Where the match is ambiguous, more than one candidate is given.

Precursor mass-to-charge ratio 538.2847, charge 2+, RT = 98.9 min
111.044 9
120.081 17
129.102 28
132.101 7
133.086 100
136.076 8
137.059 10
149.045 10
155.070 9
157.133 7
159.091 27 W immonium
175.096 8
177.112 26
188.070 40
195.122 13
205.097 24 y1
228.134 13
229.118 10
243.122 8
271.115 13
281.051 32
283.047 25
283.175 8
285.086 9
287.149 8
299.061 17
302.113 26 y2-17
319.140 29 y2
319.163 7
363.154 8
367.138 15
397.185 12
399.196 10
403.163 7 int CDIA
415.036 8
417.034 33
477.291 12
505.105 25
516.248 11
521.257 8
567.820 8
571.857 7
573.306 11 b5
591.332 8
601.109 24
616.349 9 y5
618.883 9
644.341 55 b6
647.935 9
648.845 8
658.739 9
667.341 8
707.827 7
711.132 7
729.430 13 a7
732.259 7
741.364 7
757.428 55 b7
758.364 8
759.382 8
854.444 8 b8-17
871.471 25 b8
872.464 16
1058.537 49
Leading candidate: KICDIAINW - secure, 99%
Formula: C49H78N12O13S | Monoisotopic mass: 1074.5532 Da | Error: +1.5 ppm | Matched intensity: 27% | Bonds covered: 5 of 8 | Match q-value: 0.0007 | Protein match: Histone deacetylase 3 (HDAC3, O15379) | Protein positions: 121-129

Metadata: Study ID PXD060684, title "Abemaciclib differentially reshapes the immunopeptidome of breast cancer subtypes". In terms of species, the sample is from Homo sapiens. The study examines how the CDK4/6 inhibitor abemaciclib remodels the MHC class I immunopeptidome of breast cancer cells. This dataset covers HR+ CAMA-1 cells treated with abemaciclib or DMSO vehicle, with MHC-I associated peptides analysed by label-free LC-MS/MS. Conditions of this sample: strain: CAMA-1; material: cell line; health: breast adenocarcinoma (HR+); treatment: abemaciclib. Enzyme field: none; sample not digested. Spectrometer: LTQ FT.